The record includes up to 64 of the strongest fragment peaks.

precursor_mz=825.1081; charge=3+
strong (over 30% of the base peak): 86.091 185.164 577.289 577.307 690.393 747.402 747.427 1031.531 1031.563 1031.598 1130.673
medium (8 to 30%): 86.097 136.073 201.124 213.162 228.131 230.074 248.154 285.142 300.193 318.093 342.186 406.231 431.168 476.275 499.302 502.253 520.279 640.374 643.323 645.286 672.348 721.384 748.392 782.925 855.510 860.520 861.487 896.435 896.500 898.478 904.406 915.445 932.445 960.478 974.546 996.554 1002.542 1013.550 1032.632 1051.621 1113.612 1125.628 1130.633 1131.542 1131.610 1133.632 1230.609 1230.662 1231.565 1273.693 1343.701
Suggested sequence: LVSDDLDSSLANLVGNLGIGNGTTK, fairly confident
Mods: none; Monoisotopic mass: 2472.2708 Da; Error: +12.8 ppm; Backbone bonds with an ion: 13 of 24
Peaks accounted for:
mz,ion
406.231,y4
520.279,y5 +N
577.289,y6 +G
690.393,y7 +I
747.402,y8 +G
974.546,y10 +NL
1031.563,y11 +G
1130.633,y12 +V
213.162,b2 +LV
300.193,b3 +S
643.323,b6 +DDL
932.445,b9 +DSS
1230.609,b12 +LAN
1343.701,b13 +L
502.253,y5-H2O
1013.550,y11-H2O
1113.612,y12-NH3
185.164,a2
318.093,internal SDD
86.097,imm L/I

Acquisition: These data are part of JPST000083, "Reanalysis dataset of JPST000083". The origin of the sample is Homo sapiens. Sample conditions: strain: 414C2 induced pluripotent stem cell line; material: cells. Proteolysis: trypsin. Which instrument? TripleTOF 5600.